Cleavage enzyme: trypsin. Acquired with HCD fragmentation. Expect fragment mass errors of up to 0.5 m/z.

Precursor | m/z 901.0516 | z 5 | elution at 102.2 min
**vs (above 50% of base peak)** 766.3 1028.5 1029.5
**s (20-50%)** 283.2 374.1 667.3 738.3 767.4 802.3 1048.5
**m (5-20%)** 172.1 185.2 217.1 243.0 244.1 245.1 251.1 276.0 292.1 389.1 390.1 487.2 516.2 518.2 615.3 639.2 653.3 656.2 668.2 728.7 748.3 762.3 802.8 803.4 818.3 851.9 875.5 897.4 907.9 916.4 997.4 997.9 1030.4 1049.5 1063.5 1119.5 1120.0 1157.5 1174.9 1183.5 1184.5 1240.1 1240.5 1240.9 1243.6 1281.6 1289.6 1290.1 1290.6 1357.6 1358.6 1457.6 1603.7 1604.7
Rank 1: no peptide assigned
Measured neutral mass: 4500.222 Da